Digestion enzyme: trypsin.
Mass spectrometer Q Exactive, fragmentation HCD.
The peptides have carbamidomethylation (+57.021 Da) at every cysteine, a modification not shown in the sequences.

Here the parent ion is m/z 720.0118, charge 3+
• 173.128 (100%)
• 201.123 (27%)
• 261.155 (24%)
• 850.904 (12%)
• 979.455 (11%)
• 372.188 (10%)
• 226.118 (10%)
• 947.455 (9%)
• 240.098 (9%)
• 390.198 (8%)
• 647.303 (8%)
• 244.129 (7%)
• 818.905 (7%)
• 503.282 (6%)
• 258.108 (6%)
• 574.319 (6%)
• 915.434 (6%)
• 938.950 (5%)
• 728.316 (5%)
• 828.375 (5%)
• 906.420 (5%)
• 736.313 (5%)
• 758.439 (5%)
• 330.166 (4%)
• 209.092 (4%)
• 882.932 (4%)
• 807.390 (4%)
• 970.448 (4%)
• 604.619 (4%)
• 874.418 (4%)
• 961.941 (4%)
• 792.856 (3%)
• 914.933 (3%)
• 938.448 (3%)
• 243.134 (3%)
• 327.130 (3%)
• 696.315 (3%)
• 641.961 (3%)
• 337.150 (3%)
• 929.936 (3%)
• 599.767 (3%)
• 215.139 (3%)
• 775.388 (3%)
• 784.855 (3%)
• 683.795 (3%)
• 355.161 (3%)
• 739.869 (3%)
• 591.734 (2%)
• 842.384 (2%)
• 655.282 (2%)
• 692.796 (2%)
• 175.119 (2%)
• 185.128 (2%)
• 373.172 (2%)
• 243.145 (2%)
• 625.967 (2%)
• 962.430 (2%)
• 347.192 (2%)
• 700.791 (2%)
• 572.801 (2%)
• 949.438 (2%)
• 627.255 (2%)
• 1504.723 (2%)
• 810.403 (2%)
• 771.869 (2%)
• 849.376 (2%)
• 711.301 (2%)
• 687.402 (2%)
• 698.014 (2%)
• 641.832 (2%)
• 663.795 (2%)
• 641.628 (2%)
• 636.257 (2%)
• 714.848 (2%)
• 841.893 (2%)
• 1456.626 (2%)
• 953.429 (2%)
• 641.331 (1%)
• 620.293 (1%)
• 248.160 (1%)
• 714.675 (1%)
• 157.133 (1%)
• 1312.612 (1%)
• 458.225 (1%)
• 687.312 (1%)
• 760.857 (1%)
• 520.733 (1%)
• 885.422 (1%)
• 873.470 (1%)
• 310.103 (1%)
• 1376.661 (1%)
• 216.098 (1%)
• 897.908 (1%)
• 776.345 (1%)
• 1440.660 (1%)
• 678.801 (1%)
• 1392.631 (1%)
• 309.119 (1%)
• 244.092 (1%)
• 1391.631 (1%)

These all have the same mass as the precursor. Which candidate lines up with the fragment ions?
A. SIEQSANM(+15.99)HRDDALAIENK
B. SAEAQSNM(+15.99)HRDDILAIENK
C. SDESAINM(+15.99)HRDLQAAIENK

Chosen: A (SIEQSANM(+15.99)HRDDALAIENK).

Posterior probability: 99%
Labelled peaks:
157.133	AL-CO internal
173.128	a2
185.128	AL internal
201.123	b2
215.139	IE-CO internal
216.098	QS internal
240.098	EQ-H2O internal
243.134	IE internal
243.145	y2-H2O
244.092	EN internal
244.129	y2-NH3
258.108	EQ internal
261.155	y2
330.166	b3
372.188	y3-H2O
373.172	y3-NH3
390.198	y3
458.225	b4
503.282	y4
572.801	y10++
574.319	y5
641.331	y11++
641.832	y11++ 13C
687.402	y6
700.791	b12++
714.848	y12++
736.313	b13++
739.869	y13-CH4SO++
758.439	y7
771.869	y13++
775.388	y14-CH4SO++
792.856	b14++
807.390	y14++
818.905	y15-CH4SO++
828.375	b15++
841.893	y15-H2O++
842.384	y15-NH3++
850.904	y15++
873.470	y8
882.932	y16-CH4SO++
906.420	y16-NH3++
914.933	y16++
915.434	y16++ 13C
947.455	y17-CH4SO++
949.438	b17++
970.448	y17-H2O++
979.455	y17++